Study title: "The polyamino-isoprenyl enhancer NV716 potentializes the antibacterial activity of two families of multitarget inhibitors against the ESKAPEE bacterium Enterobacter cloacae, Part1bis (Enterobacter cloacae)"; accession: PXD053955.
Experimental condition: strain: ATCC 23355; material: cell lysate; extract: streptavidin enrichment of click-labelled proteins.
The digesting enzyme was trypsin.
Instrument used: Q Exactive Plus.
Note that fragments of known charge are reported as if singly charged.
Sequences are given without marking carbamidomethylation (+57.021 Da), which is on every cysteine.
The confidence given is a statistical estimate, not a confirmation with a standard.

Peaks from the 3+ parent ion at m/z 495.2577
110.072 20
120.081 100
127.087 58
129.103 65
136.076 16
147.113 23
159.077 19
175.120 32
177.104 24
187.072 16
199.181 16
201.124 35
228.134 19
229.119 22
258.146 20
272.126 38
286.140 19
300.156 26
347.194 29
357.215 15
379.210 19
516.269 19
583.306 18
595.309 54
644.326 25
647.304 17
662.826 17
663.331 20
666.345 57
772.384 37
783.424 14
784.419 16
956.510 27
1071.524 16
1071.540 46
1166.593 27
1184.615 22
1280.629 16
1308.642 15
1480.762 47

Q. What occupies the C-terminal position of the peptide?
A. The residue is arginine (R).

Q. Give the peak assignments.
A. 110.072 -> H immonium, 120.081 -> F immonium, 159.077 -> a2, 175.120 -> y1, 187.072 -> b2, 300.156 -> b3, 379.210 -> y3, 516.269 -> y4, 644.326 -> y5, 772.384 -> y6, 956.510 -> y8, 1071.540 -> y9, 1184.615 -> y10

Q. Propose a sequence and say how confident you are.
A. ADLLDALQQHGFR
Reliability: 99%

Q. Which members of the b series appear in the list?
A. b2 and b3.